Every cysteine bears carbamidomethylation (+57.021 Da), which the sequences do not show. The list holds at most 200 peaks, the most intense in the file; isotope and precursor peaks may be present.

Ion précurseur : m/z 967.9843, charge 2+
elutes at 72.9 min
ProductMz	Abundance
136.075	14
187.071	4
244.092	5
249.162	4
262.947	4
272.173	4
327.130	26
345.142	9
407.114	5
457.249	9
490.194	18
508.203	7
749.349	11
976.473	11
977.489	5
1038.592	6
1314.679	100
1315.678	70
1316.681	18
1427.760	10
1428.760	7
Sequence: DAGTYIPLQNLYEGQPR (confidence 99%)
Calculated monoisotopic mass: 1933.9534 Da; Mass error: +0.3 ppm; Explained intensity: 93%; Bond coverage: 9 of 16; Observed mass: 1933.954 Da; Residues whose order the peaks leave open: D1-A2, P7-Q9, N10-L11, Y12-E13, G14-Q15, P16-R17
Assigned peaks: 1314.679 -> y_11+, 1315.678 -> y_11+ isotope, 327.130 -> b_4-H2O+, 1316.681 -> y_11+ 2nd isotope, 490.194 -> b_5-H2O+, 136.075 -> imm(Y), 976.473 -> y_8+, 749.349 -> y_6+, 1427.760 -> y_12+, 345.142 -> b_4+, 457.249 -> y_4+, 1428.760 -> y_12+ isotope, 508.203 -> b_5+, 244.092 -> b_3+, 187.071 -> b_2+, 272.173 -> y_2+

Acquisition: Proteolytic enzyme: trypsin. For these measurements the instrument was Q Exactive and fragmentation was done by HCD.